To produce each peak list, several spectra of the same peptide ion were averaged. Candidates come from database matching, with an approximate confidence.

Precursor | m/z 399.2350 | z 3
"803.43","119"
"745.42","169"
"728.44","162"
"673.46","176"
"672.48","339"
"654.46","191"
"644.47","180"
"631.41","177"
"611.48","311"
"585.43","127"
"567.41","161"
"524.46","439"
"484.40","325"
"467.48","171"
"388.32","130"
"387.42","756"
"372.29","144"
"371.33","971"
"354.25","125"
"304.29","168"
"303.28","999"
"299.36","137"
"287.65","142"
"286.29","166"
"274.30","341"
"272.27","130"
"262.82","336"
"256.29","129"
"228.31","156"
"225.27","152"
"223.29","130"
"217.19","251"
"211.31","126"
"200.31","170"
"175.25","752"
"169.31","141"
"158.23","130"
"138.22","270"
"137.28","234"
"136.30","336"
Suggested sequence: RVDLTSHIVR
Conf.: confident
PTMs: none
Molecular formula: C51H90N18O15
Calculated mass: 1194.6833 Da
Order not fixed by the main ion series: R1-V2
Assignments:
y1: 175.25
y2: 274.30
y3: 387.42
y4: 524.46
y4²⁺: 262.82
y5: 611.48
b2: 256.29
b3: 371.33
b4: 484.40
b5: 585.43
b6: 672.48
y1-NH3: 158.23
b3-NH3: 354.25
b5-H2O: 567.41
b6-H2O: 654.46
a2: 228.31
b3 isotope: 372.29
y3 isotope: 388.32
b6 isotope: 673.46

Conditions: Sample organism: Zea mays. The method of fragmentation was HCD. Fragments were measured at unit resolution, so match them within 0.5 m/z.